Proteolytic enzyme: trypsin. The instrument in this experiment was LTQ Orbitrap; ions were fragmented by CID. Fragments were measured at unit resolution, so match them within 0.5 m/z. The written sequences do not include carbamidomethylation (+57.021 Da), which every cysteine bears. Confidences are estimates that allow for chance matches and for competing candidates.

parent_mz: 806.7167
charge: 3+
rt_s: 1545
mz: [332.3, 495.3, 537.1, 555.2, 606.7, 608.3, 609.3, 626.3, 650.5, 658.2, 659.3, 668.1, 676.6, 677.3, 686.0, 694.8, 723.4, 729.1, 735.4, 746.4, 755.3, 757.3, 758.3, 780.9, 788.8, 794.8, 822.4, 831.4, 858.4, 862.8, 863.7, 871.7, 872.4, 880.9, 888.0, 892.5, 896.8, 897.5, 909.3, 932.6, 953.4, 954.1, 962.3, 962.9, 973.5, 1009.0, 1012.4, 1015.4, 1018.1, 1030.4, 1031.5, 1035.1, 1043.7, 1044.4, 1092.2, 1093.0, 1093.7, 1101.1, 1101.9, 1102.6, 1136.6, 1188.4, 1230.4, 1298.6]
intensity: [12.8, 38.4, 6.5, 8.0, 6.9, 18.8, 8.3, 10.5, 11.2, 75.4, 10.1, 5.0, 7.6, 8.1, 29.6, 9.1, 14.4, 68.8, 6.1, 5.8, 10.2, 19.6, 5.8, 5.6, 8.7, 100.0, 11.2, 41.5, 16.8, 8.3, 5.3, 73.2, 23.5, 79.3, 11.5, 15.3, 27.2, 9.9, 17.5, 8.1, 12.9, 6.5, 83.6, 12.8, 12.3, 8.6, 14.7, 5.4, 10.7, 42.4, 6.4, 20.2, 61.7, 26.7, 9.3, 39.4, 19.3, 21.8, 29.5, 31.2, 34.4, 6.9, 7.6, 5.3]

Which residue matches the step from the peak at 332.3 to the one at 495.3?
The spacing of 163.0 matches tyrosine (Y), whose residue mass is 163.1.

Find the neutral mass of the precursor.
2417.128 Da, which is the difference m/z − 1.00728 multiplied by 3.

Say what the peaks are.
962.3: b20 2+
880.9: b19 2+
658.2: y5
871.7: b19-H2O 2+
1043.7: b21 2+
1030.4: y9
831.4: b18 2+
495.3: y4
1136.6: b23 2+
686.0: b15-H2O 2+
1101.9: y22 2+
896.8: y17 2+
1101.1: b22 2+
1035.1: b21-H2O 2+
757.3: y6
608.3: b7-H2O
909.3: b10
858.4: y7
1012.4: y9-H2O
723.4: b16 2+ or b8
953.4: b20-H2O 2+
332.3: y3
973.5: y8
888.0: y17-H2O 2+
822.4: b18-H2O 2+
650.5: b14-H2O 2+
1018.1: y20 2+
626.3: b7
755.3: y14 2+
1092.2: b22-H2O 2+
694.8: b15 2+
1009.0: y20-H2O 2+
609.3: b7-H2O isotope
932.6: y18 2+
555.2: b6
676.6: y12 2+
1230.4: b13
1188.4: y11
606.7: b13-H2O 2+
537.1: b6-H2O
1031.5: y9 isotope
746.4: y14-H2O 2+
758.3: y6 isotope
780.9: b17 2+

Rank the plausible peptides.
#1 NTPAGNAPSVGTYSAGDTVYYNAK - 99%

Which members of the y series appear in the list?
y3, y4, y5, y6, y7, y8, y9, y11, y12, y14, y17, y18, y20 and y22.